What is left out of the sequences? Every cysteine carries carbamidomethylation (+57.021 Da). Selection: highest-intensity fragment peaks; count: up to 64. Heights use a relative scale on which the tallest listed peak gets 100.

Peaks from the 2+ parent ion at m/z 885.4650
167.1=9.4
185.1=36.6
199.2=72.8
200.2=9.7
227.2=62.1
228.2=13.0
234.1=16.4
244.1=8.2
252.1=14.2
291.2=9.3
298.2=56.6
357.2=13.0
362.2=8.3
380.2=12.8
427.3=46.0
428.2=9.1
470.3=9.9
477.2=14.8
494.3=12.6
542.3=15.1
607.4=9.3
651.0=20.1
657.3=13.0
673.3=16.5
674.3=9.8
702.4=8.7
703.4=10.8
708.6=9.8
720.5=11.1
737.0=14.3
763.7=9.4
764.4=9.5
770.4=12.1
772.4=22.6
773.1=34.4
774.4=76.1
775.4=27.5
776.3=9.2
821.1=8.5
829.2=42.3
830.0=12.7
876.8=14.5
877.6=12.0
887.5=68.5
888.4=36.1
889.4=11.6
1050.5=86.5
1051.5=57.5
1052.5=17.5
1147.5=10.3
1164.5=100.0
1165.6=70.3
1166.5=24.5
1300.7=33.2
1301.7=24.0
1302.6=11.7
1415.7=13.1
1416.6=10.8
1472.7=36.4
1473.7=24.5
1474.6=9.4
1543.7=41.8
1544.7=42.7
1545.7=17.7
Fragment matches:
185.1,y1
427.3,y3
542.3,y4
673.3,y5
774.4,y6
887.5,y7
1050.5,y8
1164.5,y9
1300.7,y10
651.0,y10(2+)
1415.7,y11
708.6,y11(2+)
1472.7,y12
1543.7,y13
772.4,y13(2+)
829.2,y14(2+)
227.2,b2
470.3,b5
720.5,b7
167.1,y1-18
1147.5,y9-17
702.4,b7-18
703.4,b7-17
199.2,a2
298.2,y2 or b3
737.0,y12(2+) or b13(2+)
428.2,y3 iso1
775.4,y6 iso1
888.4,y7 iso1
1051.5,y8 iso1
1165.6,y9 iso1
1301.7,y10 iso1
1416.6,y11 iso1
1473.7,y12 iso1
1544.7,y13 iso1
Top hit: ILAGDK(+8.01)NYITMDELR(+10.01) (99%)
Modified residues: a heavy SILAC label on K6 and a heavy SILAC label on R15
Elemental formula: C64[13C]12H126N14[15N]6O25S
Bonds covered: 13 of 14
Protein: Alpha-actinin-1 (ACTN1, P12814)
Protein positions: 835-849
Species: Homo sapiens
Precursor neutral mass: 1768.915 Da

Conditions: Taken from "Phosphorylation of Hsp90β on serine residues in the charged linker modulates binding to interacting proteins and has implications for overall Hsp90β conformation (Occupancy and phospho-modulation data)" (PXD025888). Sample origin: Homo sapiens. Spectra were acquired on Orbitrap Fusion. The fragment scans are low resolution (about ±0.5 m/z).